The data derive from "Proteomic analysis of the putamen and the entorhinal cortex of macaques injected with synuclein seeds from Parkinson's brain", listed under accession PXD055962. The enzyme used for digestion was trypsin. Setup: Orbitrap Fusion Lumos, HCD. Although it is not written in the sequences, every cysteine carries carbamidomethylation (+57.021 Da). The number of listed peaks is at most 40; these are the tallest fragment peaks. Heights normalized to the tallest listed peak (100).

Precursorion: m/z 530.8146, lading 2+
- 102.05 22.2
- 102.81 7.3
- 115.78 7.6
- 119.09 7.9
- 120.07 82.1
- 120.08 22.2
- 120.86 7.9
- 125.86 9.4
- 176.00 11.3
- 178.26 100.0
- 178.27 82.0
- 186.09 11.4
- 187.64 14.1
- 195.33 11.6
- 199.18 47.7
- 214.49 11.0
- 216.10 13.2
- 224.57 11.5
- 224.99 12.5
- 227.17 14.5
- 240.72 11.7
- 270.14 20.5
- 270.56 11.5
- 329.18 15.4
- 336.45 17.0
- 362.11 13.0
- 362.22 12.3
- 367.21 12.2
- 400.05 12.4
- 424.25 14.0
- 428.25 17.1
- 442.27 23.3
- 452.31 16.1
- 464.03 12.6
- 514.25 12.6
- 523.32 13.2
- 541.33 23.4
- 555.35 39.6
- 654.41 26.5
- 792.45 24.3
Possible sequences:
* LISQIVSSIT [99%]
Molecular formula: C47H85N11O16
Error: -2.8 ppm
Bond coverage: 5 of 9
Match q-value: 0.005
Precursor neutral mass: 1059.615 Da
Cleavage: one end was not made by the enzyme
Peak identities: 120.07 (y1); 199.18 (a2); 555.35 (b5); 654.41 (b6); 442.27 (b4); 102.05 (y1-H2O); 428.25 (SQIV internal); 329.18 (ISQ internal); 227.17 (b2); 424.25 (b4-H2O)